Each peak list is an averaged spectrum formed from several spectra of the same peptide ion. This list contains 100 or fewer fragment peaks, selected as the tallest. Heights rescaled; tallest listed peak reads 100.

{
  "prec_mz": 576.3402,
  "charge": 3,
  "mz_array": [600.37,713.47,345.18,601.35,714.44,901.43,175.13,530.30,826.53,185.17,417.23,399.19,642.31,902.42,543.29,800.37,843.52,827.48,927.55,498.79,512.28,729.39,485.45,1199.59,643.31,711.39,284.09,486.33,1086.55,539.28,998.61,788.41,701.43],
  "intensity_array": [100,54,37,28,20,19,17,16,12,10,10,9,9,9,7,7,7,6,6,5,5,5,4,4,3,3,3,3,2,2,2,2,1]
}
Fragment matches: y1 175.13 | y3 345.18 | y4-NH3 399.19 | b10-H2O++ 498.79 | y5-NH3 512.28 | y6 600.37 | y6 M+1 601.35 | b6 642.31 | b6 M+1 643.31 | y7 713.47 | y7 M+1 714.44 | b7 729.39 | b8 800.37 | y8 826.53 | y8 M+1 827.48 | b9 901.43 | b9 M+1 902.42 | y9 927.55 | y10 998.61
Call: LKEGDVSATLLALAGLR
Probability: 0.99
Could also be: none
Modifications: none
Chemical formula: C76H135N21O24
Calculated monoisotopic mass: 1725.9989 Da
Share of listed intensity explained: 83%

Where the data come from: In terms of species, the sample is from Zea mays. The experiment used HCD for fragmentation. Fragments were measured at unit resolution, so match them within 0.5 m/z.